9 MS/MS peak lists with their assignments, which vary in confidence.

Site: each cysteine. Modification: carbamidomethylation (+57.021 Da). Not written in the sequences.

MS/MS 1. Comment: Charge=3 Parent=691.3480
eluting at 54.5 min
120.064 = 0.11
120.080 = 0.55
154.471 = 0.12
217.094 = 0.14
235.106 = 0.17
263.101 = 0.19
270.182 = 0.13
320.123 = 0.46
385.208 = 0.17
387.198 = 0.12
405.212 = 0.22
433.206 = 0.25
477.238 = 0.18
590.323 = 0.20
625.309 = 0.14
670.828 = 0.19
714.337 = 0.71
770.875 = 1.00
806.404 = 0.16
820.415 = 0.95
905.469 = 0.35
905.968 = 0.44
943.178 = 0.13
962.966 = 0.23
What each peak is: {"120.08": "imm(F)", "235.11": "a2", "263.10": "b2", "270.18": "GLV internal", "320.12": "b3", "385.21": "DGLV internal", "405.21": "a4", "433.21": "b4", "477.24": "y4", "590.32": "y5", "670.83": "y13^2", "714.34": "y14^2", "770.88": "y15^2", "820.42": "y16^2", "905.47": "y18^2", "905.97": "y18^2 iso1"}
Assignment: FDGLVLSGLPSASSELSQSR, carrying a sodium ion in place of a proton (+21.982 Da) at an undetermined site
Estimated probability: 0.40

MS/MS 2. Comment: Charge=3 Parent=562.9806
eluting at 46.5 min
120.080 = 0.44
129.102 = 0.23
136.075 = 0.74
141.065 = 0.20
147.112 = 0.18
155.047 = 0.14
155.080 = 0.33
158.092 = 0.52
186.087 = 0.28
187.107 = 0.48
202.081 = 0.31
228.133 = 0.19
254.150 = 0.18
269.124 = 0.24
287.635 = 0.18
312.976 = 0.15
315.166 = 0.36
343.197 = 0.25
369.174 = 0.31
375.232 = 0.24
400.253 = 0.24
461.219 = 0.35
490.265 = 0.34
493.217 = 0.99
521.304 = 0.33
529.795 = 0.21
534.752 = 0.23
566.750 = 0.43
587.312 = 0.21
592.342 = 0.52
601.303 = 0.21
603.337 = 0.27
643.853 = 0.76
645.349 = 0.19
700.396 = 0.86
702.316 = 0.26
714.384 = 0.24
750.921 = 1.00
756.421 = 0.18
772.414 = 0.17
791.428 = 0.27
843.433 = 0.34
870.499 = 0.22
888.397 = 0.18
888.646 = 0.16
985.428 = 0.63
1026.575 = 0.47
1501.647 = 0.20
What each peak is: {"158.09": "a2", "186.09": "b2", "269.12": "b3-H2O", "375.23": "y3", "490.27": "y4", "529.80": "y9^2", "587.31": "y10^2", "603.34": "y5", "643.85": "y11^2", "700.40": "y12^2", "750.92": "y13^2"}
Assignment: NATILDRDALIDSLR at M+1
Estimated probability: 0.99
Intensity explained: 30%
Species: Caenorhabditis elegans

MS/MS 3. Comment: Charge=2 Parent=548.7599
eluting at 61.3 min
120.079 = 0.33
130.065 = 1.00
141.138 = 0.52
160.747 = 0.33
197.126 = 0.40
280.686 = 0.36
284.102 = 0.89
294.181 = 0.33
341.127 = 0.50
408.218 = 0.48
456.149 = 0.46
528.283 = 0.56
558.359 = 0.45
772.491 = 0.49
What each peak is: {"120.08": "imm(F)", "284.10": "b2", "294.18": "y2", "341.13": "b3", "456.15": "b4", "528.28": "y4"}
Assignment: WD[Dehydrated]GDIFSFK
Estimated probability: 0.75
Also possible: WDGD[Dehydrated]IFSFK [0.10]
Too few site-determining ions to place the modification firmly.
Species: Caenorhabditis elegans

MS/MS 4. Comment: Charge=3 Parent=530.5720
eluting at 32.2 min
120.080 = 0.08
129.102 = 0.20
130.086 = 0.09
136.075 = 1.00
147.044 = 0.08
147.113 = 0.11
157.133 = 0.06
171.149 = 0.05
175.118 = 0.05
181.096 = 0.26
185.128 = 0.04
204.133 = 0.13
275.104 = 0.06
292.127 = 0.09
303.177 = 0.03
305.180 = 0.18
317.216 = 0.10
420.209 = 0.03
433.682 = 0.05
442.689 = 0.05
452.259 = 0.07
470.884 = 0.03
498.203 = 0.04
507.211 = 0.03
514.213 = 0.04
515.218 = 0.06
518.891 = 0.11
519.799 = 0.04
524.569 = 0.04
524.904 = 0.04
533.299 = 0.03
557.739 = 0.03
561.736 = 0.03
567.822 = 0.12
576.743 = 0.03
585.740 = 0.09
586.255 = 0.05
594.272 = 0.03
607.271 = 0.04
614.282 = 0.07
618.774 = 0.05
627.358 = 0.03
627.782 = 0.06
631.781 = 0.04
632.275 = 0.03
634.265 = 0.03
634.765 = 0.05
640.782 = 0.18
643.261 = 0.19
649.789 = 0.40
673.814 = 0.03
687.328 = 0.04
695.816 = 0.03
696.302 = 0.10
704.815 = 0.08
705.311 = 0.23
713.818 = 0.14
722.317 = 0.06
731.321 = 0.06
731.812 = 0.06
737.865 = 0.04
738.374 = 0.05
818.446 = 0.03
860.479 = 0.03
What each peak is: {"129.10": "y1-H2O", "130.09": "y1-NH3", "136.08": "imm(Y)", "147.11": "y1", "157.13": "AL-CO internal", "185.13": "AL internal", "204.13": "y2", "275.10": "b2-NH3", "292.13": "b2", "305.18": "y3", "420.21": "y4", "498.20": "y9-H2O^2", "507.21": "y9^2", "524.57": "prec-H2O^3", "524.90": "prec-NH3^3", "533.30": "y5", "557.74": "y10^2", "614.28": "y11^2", "640.78": "y12-H2O^2", "649.79": "y12^2", "704.82": "y13-H2O^2", "705.31": "y13-NH3^2", "713.82": "y13^2"}
Assignment: YQALTEPSELDTGK + a calcium ion in place of two protons (+37.947 Da) (site open)
Estimated probability: 0.90
Species: Caenorhabditis elegans

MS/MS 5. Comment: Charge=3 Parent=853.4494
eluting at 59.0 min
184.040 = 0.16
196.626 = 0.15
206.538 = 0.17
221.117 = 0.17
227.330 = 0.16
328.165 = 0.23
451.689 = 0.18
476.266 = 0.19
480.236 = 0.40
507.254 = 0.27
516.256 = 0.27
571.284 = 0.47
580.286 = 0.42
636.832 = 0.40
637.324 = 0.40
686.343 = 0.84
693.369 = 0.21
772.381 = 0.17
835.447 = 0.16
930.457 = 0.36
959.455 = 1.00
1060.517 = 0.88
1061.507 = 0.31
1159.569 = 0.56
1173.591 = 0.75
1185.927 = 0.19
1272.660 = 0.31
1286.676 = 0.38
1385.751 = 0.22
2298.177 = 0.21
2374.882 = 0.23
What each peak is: {"571.28": "b10-H2O^2", "580.29": "b10^2", "636.83": "b11^2", "1159.57": "b10", "1173.59": "y19^2", "1272.66": "b11", "1286.68": "y10"}
Assignment: VLM[Dioxidation]DALAHLYLYERKYESALK
Estimated probability: 0.35

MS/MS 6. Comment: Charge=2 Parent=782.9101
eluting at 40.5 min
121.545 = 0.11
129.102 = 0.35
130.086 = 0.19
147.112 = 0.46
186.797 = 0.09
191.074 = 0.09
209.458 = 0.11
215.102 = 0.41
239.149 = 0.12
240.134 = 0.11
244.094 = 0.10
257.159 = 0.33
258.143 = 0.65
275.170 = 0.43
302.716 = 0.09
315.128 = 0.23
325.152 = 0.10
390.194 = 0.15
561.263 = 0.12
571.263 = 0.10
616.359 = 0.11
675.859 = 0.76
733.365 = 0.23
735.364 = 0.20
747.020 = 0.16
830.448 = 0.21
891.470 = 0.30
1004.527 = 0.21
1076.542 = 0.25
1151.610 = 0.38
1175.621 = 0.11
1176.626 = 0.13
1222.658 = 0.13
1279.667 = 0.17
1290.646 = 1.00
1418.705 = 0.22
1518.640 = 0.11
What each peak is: {"129.10": "y1-H2O", "130.09": "y1-NH3", "147.11": "y1", "215.10": "b2", "244.09": "DQ internal", "257.16": "y2-H2O", "258.14": "a3", "275.17": "y2", "315.13": "DAGA internal", "325.15": "b4-H2O", "390.19": "y3", "561.26": "b6", "675.86": "y12^2", "733.37": "y13^2", "735.36": "y6", "830.45": "b8", "891.47": "y7", "1151.61": "y9", "1175.62": "b11", "1176.63": "b11 iso1", "1222.66": "y10", "1279.67": "y11", "1290.65": "b12", "1418.71": "b13"}
Assignment: VDAGAFIRPTFDQK
Estimated probability: 0.99
Precursor mass error: +0.7 ppm
Intensity explained: 81%
Species: Caenorhabditis elegans
Termini: one end was not made by the enzyme

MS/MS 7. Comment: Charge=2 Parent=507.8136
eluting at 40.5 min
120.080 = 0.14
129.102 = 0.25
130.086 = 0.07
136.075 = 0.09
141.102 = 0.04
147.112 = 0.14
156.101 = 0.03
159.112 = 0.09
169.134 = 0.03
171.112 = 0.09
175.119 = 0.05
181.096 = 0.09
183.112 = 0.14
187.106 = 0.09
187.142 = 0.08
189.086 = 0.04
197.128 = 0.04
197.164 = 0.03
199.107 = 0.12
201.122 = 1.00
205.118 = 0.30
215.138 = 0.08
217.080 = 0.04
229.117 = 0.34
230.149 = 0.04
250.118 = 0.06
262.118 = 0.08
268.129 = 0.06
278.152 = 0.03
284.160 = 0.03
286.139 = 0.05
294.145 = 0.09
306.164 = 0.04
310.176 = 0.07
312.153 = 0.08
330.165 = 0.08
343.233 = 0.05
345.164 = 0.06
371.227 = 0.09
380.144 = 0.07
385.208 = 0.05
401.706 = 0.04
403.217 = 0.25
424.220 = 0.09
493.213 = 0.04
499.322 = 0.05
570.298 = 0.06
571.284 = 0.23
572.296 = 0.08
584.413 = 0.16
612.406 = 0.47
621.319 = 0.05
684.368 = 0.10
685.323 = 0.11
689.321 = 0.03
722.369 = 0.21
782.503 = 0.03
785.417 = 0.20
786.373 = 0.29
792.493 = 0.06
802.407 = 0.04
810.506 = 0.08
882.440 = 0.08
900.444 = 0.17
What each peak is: {"187.11": "y2-H2O", "205.12": "y2", "306.16": "y3", "385.21": "y4-H2O", "403.22": "y4", "499.32": "b5", "584.41": "a6", "612.41": "b6", "792.49": "b8-H2O", "810.51": "b8"}
Assignment: KILSGIPTSV
Estimated probability: 0.85
Precursor mass error: +0.5 ppm
Intensity explained: 21%
Species: Caenorhabditis elegans
Termini: one end was not made by the enzyme

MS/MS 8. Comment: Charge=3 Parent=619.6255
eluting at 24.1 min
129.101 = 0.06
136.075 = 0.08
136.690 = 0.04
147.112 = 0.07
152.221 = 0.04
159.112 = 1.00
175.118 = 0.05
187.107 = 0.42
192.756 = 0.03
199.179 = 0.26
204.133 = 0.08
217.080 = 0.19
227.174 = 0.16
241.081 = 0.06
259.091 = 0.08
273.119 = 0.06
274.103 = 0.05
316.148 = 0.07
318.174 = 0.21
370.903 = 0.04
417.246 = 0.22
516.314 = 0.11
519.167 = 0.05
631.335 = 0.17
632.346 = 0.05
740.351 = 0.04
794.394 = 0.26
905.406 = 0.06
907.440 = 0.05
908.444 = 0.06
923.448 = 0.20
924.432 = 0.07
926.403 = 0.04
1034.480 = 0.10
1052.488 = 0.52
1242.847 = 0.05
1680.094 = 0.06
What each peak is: {"129.10": "y1-H2O", "136.08": "imm(Y)", "147.11": "y1", "187.11": "y2-NH3", "204.13": "y2", "241.08": "EE-H2O internal", "259.09": "EE internal", "316.15": "SVE internal", "318.17": "y3", "417.25": "y4", "516.31": "y5", "631.34": "y6", "794.39": "y7", "923.45": "y8", "1034.48": "y9-H2O", "1052.49": "y9"}
Assignment: GECLRSVEEYDVVNGK at M+3
Estimated probability: 0.90
Intensity explained: 53%
Species: Caenorhabditis elegans

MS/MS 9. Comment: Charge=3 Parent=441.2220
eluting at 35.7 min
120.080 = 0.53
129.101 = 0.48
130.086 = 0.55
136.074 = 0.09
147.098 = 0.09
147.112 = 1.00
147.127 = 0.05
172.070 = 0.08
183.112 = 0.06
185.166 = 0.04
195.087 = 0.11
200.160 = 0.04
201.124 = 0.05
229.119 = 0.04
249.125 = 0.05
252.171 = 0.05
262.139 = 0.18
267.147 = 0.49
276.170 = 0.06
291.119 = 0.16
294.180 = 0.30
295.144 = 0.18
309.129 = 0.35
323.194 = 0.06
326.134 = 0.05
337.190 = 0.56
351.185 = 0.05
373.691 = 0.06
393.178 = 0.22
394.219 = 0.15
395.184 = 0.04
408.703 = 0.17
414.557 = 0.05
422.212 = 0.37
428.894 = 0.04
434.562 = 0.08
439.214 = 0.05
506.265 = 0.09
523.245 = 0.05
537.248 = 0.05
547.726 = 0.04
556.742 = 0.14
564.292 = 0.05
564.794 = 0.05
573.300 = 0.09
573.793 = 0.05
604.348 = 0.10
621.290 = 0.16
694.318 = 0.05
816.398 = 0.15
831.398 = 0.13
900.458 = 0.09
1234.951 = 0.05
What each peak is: {"129.10": "y1-H2O", "130.09": "y1-NH3", "147.11": "y1", "172.07": "GN internal", "183.11": "T[Dehydrated]V internal", "195.09": "b2", "201.12": "DI-CO internal", "229.12": "DI internal", "262.14": "y2", "276.17": "LPT[Dehydrated]-H2O internal", "291.12": "b3-H2O", "294.18": "LPT[Dehydrated] internal", "309.13": "b3", "351.19": "b7^2", "393.18": "y3", "394.22": "a4", "408.70": "b8^2", "422.21": "b4", "506.27": "y4", "564.29": "y10^2", "564.79": "y10^2 iso1", "621.29": "y5", "816.40": "b8", "900.46": "y8"}
Assignment: HGNLPT[Dehydrated]VDIMDK
Estimated probability: 0.85
Precursor mass error: -4.1 ppm
Intensity explained: 60%
Species: Caenorhabditis elegans

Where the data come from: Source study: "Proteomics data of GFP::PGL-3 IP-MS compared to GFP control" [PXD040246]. The sample analysed here came from Caenorhabditis elegans. Conditions of this sample: material: embryos; treatment: heat stress (26 °C); extract: GFP-Trap immunoprecipitation. The peptides result from digestion with trypsin. How were the spectra acquired? On Orbitrap Exploris 480, using HCD.